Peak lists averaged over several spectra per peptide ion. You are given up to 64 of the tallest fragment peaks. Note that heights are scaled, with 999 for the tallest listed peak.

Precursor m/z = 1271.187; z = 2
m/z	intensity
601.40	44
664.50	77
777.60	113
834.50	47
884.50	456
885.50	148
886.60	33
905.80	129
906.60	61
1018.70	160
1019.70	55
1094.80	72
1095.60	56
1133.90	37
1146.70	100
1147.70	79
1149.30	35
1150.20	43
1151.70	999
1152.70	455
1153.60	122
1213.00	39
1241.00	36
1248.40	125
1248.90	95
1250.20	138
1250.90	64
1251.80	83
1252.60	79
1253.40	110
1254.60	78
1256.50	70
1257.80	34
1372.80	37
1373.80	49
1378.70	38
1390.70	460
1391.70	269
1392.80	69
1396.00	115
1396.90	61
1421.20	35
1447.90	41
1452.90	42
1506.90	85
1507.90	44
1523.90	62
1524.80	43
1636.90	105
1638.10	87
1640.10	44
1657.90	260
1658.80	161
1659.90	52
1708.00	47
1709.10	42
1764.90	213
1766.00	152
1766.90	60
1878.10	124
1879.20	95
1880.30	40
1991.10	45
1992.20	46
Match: AATHGLILGALQEDGPLPGELAELR
Certainty: 99%
Next best: -
PTMs: none
Molecular formula: C112H185N31O36
Cleavages seen: 11 of 24
From protein: RUS family member 1 (Rusf1, Q499P8)
Location: 379-403
Order taken from the database: A1-L6, E13-D14, P16-L17, P18-E20, L21-R25
Annotated peaks: y11 = 1151.70 | b14 = 1390.70 | y8 = 884.50 | y11 isotope = 1152.70 | b14 isotope = 1391.70 | b17 = 1657.90 | y17 = 1764.90 | b17 isotope = 1658.80 | b11 = 1018.70 | y17 isotope = 1766.00 | y8 isotope = 885.50 | b10 = 905.80 | y18 = 1878.10 | y13 = 1396.00 | b8 = 777.60 | y15 = 1636.90 | b12 = 1146.70 | y18 isotope = 1879.20 | y15 isotope = 1638.10 | y14-NH3 = 1506.90 | b12 isotope = 1147.70 | b7 = 664.50 | y10 = 1094.80 | y14 = 1523.90 | y13 isotope = 1396.90 | b11 isotope = 1019.70 | b14-NH3 = 1373.80 | b9 = 834.50 | y16 = 1708.00 | y19 isotope = 1992.20 | y19 = 1991.10 | y14-NH3 isotope = 1507.90 | b17-H2O = 1640.10 | y5 = 601.40 | y14 isotope = 1524.80 | y16 isotope = 1709.10 | b15 = 1447.90 | y13-NH3 = 1378.70 | b14-H2O = 1372.80 | b13-H2O = 1257.80

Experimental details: Taxonomy: Rattus norvegicus. Spectra were acquired by CID fragmentation. Low-resolution MS/MS; allow 0.5 m/z on fragment masses.